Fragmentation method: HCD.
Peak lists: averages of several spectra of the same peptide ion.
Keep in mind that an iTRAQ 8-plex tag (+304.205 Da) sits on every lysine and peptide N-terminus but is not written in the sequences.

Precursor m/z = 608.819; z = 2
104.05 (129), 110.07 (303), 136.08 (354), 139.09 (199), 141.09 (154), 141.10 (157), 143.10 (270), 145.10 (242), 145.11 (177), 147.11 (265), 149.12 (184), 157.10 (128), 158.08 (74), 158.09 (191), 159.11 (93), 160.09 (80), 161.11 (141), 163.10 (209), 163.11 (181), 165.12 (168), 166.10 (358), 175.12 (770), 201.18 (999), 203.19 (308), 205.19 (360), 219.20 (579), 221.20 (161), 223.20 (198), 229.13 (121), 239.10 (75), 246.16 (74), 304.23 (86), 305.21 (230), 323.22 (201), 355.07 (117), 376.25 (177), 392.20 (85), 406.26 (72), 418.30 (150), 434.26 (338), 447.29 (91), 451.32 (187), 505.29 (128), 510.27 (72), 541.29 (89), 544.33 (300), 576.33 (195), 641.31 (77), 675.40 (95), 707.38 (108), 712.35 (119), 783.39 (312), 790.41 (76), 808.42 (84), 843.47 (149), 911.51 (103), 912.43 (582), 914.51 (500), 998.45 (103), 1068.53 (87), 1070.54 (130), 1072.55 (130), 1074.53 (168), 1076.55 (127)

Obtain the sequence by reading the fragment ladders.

The precursor, m/z 608.819 with charge state 2+, has neutral mass 1215.623 Da.

Reading the y ions from the C-terminus, with water plus a proton (19.018) as the start:
y1 175.12: +156.10 = R
y2 246.16: +71.04 = A
y4 510.27: +264.11 = possibly T + Y (order not shown)
y5 641.31: +131.04 = M
y6 712.35: +71.04 = A
y7 783.39: +71.04 = A
Interval from the last y ion to the full peptide (MH+): 433.24 = E with the terminal +304.21

Start at 1.007 (a proton) and follow the b series from the N-terminus:
b1 434.26: +433.25 = E with the terminal +304.21
b2 505.29: +71.03 = A
b3 576.33: +71.04 = A
b4 707.38: +131.05 = M
b5 808.42: +101.04 = T
Difference between MH+ less water and the last b ion: 390.20 = a gap that this step does not resolve

From b 808.42, y 246.16 and the neutral mass: 163.06 = Y

EAAMTYAR matches; calculated mass 1215.622 Da.

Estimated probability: 99%
Assignments: 175.12 is y1, 136.08 is imm(Y), 434.26 is b1, 783.39 is y7, 305.21 is intact tag, 576.33 is b3, 158.09 is y1-NH3, 104.05 is imm(M), 505.29 is b2, 229.13 is y2-NH3, 712.35 is y6, 707.38 is b4, 392.20 is y7 2+, 808.42 is b5, 641.31 is y5, 790.41 is b5-H2O, 246.16 is y2, 406.26 is a1, 510.27 is y4